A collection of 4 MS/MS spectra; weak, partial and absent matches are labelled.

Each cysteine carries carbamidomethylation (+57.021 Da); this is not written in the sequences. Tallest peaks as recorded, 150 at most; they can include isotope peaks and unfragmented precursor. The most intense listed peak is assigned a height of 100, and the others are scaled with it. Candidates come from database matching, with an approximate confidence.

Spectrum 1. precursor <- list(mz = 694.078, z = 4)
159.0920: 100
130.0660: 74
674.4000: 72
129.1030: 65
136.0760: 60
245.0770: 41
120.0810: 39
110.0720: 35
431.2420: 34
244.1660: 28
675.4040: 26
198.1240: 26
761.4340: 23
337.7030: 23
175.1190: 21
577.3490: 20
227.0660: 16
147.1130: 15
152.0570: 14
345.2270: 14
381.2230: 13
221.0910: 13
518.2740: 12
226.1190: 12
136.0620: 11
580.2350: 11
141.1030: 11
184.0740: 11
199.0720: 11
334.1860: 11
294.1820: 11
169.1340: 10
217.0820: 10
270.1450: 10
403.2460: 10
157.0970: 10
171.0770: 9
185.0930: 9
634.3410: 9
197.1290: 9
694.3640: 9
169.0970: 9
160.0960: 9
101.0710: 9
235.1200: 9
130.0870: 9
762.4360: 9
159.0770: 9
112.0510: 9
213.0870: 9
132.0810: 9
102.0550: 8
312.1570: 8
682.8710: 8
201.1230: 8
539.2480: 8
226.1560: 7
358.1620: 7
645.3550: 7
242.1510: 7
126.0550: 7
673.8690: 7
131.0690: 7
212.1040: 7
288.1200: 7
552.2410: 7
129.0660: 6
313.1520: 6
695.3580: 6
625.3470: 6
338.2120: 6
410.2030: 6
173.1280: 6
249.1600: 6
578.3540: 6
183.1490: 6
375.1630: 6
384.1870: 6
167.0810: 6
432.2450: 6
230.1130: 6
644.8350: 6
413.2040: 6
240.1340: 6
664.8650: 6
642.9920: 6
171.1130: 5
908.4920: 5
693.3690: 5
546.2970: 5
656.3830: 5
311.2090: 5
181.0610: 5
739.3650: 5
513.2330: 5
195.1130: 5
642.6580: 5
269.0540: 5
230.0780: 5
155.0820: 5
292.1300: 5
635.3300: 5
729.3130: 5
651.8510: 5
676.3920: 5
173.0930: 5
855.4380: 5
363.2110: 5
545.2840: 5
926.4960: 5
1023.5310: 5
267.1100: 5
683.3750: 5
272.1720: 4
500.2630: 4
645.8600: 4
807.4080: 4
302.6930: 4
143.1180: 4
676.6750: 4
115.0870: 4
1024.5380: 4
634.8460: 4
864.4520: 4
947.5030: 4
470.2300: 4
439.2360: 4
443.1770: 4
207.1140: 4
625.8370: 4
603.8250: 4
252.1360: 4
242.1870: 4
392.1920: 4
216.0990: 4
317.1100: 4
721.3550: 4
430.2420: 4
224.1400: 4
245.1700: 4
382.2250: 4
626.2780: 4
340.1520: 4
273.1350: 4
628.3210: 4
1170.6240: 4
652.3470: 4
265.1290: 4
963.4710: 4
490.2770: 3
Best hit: TS(+79.97)VSAESLKPVTDNSDNWSPPVHPK via the M+1 peak, probability 50% / TSVSAESLKPVTDNS(+79.97)DNWSPPVHPK via the M+1 peak, probability 15% / T(+79.97)SVSAESLKPVTDNSDNWSPPVHPK via the M+1 peak, probability 10% / TSVS(+79.97)AESLKPVTDNSDNWSPPVHPK via the M+1 peak, probability 5%
Fragment assignments under the best match:
- y1 +K, 147.11
- y2 +P, 244.17
- y3 +H, 381.22
- y5 +PV, 577.35
- y6 +P, 674.40
- y6(2+), 337.70
- y7 +S, 761.43
- y8 +W, 947.50
- b2 +TS(+79.97), 269.05
- y1-18, 129.10
- y1-17, 130.09
- y2-18, 226.16
- b2-98, 171.08
- b3-98, 270.15
- SAE internal, 288.12
- PPV internal, 294.18
- DNS internal, 317.11
- PVH internal, 334.19
- PVTD internal, 413.20
- PPVH internal, 431.24
- imm E, 102.06
- imm H, 110.07
- imm W, 159.09
- imm W M+1, 160.10
- y2 M+1, 245.17
- y3 M+1, 382.23
- PPVH internal M+1, 432.25
- y5 M+1, 578.35
- y6 M+1, 675.40
- y7 M+1, 762.44

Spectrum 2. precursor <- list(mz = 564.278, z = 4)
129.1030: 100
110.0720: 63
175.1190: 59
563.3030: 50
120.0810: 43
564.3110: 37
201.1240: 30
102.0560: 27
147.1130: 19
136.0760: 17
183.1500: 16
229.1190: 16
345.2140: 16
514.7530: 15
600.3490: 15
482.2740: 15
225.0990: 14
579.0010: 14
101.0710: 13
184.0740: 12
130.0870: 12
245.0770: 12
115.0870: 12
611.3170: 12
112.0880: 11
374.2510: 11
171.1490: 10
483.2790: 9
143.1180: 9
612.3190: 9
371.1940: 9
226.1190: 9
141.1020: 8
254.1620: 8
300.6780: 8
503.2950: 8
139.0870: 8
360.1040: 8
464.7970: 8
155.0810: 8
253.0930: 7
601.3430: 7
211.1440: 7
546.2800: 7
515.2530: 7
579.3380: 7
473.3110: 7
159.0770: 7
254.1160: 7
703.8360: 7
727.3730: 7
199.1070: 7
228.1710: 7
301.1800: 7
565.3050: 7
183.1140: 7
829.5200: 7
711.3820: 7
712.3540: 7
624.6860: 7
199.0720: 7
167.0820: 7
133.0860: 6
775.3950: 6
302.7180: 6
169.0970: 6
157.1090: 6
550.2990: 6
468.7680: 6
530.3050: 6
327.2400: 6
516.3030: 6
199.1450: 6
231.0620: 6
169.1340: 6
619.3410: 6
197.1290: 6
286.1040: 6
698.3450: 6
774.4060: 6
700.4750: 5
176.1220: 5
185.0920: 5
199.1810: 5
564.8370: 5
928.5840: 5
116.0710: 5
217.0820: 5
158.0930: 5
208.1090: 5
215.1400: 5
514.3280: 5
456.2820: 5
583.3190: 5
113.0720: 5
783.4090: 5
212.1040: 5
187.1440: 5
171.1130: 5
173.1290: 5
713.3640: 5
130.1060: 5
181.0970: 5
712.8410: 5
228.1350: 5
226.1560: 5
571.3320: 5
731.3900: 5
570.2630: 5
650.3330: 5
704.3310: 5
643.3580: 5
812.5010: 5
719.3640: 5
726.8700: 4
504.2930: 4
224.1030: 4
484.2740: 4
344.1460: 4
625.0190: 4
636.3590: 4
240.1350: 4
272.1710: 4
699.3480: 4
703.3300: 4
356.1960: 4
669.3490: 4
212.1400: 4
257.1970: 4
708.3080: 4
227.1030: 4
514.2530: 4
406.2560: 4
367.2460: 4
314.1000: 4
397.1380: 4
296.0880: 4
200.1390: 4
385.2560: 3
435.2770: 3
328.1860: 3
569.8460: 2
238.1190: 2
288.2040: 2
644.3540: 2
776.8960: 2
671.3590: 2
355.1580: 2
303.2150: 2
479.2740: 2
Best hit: KVVEDS(+79.97)EDDEVVEVKKPTK via the M+1 peak, probability 90%
Protein's organism: Neurospora crassa
Fragment assignments:
- y1 +K, 147.11
- y3 +PT, 345.21
- y4 +K, 473.31
- y6 +VK, 700.48
- y7 +E, 829.52
- y8 +V, 928.58
- y8(2+), 464.80
- y9(2+) +V, 514.33
- y11(2+) +DE, 636.36
- b2 +KV, 228.17
- b3 +V, 327.24
- b4 +E, 456.28
- y1-18, 129.10
- y1-17, 130.09
- y2-17(2+), 116.07
- y3-17, 328.19
- y7-18(2+), 406.26
- y10-18(2+), 569.85
- b2-17, 211.14
- imm E, 102.06
- y1-18 M+1, 130.11

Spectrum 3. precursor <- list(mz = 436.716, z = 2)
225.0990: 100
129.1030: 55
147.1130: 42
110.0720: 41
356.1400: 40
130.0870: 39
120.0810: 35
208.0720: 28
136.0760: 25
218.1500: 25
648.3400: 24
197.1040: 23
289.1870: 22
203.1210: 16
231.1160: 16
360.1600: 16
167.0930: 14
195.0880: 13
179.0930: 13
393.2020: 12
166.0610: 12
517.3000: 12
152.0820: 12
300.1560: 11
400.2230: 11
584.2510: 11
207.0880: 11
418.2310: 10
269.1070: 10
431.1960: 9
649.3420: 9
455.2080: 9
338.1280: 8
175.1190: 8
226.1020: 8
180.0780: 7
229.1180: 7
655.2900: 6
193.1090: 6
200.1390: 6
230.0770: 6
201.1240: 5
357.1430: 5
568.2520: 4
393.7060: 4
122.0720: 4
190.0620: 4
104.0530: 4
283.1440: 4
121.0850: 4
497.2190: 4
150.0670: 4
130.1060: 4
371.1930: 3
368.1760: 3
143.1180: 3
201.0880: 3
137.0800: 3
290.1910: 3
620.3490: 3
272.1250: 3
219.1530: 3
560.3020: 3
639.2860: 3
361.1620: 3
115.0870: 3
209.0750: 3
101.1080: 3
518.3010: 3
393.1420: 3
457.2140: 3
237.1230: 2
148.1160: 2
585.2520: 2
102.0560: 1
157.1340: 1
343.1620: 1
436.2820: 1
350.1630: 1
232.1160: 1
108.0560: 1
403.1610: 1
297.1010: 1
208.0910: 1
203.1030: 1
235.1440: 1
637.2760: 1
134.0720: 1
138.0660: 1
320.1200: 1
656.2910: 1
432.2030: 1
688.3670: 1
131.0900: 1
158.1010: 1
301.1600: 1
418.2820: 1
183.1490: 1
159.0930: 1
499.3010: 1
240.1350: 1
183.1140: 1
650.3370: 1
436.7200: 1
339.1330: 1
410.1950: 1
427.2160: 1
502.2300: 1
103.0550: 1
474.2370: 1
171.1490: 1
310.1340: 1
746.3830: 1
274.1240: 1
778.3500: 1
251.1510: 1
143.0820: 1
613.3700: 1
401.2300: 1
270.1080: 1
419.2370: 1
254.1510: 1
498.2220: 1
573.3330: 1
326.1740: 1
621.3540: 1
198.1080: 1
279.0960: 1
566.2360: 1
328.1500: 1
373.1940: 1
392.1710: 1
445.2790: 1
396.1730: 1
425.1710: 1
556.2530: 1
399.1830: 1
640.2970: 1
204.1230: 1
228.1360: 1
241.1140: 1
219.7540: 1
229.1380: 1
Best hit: SHMVEAAK, probability 99%
Protein's organism: Neurospora crassa
Fragment assignments:
- y1 +K, 147.11
- y2 +A, 218.15
- y3 +A, 289.19
- y4 +E, 418.23
- y5 +V, 517.30
- y6 +M, 648.34
- y7(2+) +H, 393.20
- b2 +SH, 225.10
- b3 +M, 356.14
- b4 +V, 455.21
- b5 +E, 584.25
- b6 +A, 655.29
- b6(2+), 328.15
- y1-18, 129.10
- y1-17, 130.09
- y2-18, 200.14
- y2-17, 201.12
- y4-18, 400.22
- b2-18, 207.09
- b3-18, 338.13
- b5-18, 566.24
- b6-18, 637.28
- a2, 197.10
- a4, 427.22
- a5, 556.25
- precursor(2+), 436.72
- AA-28 internal, 115.09
- AA internal, 143.08
- EA internal, 201.09
- MV-28 internal, 203.12
- VE internal, 229.12
- MV internal, 231.12
- HM-28 internal, 241.11
- HM internal, 269.11
- EAA internal, 272.13
- VEA internal, 300.16
- MVE internal, 360.16
- HMV internal, 368.18
- VEAA internal, 371.19
- MVEA internal, 431.20
- HMVE internal, 497.22
- imm K, 101.11
- imm E, 102.06
- imm M, 104.05
- imm H, 110.07
- y1-18 M+1, 130.11
- y1-17 M+1, 131.09
- y1 M+1, 148.12
- a2 M+1, 198.11
- MV-28 internal M+1, 204.12
- b2-18 M+1, 208.09
- y2 M+1, 219.15
- b2 M+1, 226.10
- HM internal M+1, 270.11
- y3 M+1, 290.19
- VEA internal M+1, 301.16
- b3-18 M+1, 339.13
- b3 M+1, 357.14
- MVE internal M+1, 361.16
- y7(2+) M+1, 393.71
- y4-18 M+1, 401.23
- y4 M+1, 419.24
- MVEA internal M+1, 432.20
- HMVE internal M+1, 498.22
- y5 M+1, 518.30
- b5 M+1, 585.25
- y6 M+1, 649.34
- b6 M+1, 656.29

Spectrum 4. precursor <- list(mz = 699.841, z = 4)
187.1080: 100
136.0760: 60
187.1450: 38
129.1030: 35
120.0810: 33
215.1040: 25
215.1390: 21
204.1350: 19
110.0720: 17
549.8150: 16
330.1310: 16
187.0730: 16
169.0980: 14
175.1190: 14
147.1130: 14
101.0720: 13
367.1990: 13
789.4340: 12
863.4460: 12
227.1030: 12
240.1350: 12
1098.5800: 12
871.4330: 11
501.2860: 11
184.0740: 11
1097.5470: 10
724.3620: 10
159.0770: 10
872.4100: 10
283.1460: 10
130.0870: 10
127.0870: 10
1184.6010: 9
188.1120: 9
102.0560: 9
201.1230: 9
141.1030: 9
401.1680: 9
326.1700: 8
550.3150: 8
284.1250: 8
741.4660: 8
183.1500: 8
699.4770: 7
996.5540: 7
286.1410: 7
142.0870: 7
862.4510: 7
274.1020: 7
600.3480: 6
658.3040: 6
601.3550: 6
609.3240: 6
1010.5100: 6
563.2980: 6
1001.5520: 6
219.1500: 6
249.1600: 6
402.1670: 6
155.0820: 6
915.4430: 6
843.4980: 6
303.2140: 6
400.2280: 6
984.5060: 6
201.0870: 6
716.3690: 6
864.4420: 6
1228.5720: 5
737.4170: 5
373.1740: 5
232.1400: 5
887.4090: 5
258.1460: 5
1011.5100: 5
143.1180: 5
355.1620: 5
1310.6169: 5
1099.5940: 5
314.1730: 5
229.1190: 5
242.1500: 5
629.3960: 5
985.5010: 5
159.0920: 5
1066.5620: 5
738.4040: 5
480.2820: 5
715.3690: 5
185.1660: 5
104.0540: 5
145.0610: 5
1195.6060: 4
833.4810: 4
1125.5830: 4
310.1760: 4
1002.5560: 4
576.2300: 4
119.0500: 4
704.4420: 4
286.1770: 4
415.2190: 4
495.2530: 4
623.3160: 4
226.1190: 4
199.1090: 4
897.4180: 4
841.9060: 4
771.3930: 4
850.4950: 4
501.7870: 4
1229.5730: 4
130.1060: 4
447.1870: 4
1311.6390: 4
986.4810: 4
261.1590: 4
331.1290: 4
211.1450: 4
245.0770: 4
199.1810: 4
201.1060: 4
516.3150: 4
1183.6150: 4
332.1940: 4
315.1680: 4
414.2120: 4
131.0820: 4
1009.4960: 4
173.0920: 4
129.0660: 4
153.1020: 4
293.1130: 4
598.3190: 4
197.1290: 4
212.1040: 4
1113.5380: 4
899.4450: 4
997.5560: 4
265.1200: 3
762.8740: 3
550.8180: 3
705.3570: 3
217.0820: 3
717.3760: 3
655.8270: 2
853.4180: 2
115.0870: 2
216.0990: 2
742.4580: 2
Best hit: DVDAVEKDIQSADVDEDTLKEIYGK via the M+1 peak, probability 95% / DVDAVEKDIQ(+0.98)SADVDEDTLKEIYGK, probability 5%
Protein's organism: Neurospora crassa
Fragment assignments under the best match:
- y1 +K, 147.11
- y2 +G, 204.14
- y3 +Y, 367.20
- y4 +I, 480.28
- y5 +E, 609.32
- y6 +K, 737.42
- y7 +L, 850.50
- y9 +DT, 1066.56
- y10 +E, 1195.61
- y10(2+), 598.32
- y11(2+) +D, 655.83
- y12(2+) +V, 705.36
- y13(2+) +D, 762.87
- y15(2+) +SA, 841.91
- b2 +DV, 215.10
- b3 +D, 330.13
- b4 +A, 401.17
- b8, 872.41
- b10 +IQ, 1113.54
- y1-18, 129.10
- y1-17, 130.09
- y7-17, 833.48
- y16-17(2+), 897.42
- a2, 187.11
- a4, 373.17
- SAD internal, 274.10
- VDA internal, 286.14
- imm Q, 101.07
- imm E, 102.06
- imm Y, 136.08
- y1-18 M+1, 130.11
- a2 M+1, 188.11

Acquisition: Species: Neurospora crassa. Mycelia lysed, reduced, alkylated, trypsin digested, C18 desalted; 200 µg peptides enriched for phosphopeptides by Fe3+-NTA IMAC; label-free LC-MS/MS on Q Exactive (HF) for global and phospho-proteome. The proteins were cleaved with trypsin.